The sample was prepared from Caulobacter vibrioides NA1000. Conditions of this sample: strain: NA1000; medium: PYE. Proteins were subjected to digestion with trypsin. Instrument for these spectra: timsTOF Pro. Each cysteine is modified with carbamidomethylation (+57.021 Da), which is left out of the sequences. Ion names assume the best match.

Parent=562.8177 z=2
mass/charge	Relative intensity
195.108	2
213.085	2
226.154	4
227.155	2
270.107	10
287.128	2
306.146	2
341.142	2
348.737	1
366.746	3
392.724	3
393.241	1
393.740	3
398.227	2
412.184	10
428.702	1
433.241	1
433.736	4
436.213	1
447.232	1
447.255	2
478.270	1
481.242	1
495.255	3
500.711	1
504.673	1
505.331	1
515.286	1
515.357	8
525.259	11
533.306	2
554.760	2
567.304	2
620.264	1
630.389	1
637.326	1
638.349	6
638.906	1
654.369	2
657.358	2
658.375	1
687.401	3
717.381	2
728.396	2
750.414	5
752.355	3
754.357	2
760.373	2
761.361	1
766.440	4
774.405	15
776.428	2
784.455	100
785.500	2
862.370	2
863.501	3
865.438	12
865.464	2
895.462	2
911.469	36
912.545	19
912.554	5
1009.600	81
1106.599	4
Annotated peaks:
* 515.357 = y5
* 687.401 = y7 +GD
* 784.455 = y8 +P
* 912.554 = y9 +K
* 1009.600 = y10 +P
* 213.085 = b2 +DP
* 495.255 = b5 +KPG
* 752.355 = b8 +DAA
* 865.438 = b9 +I
* 766.440 = y8-H2O
* 226.154 = PK internal
* 270.107 = PGD internal
* 341.142 = PGDA internal
* 412.184 = PGDAA internal
Possible sequences:
1. DPKPGDAAILK, probability 0.99
Modifications: none
Calculated mass: 1123.6237 Da
Error: -2.6 ppm
Taxon: Caulobacter vibrioides
Peptide ends: one end was not made by the enzyme
Residues the ladder does not order: L10-K11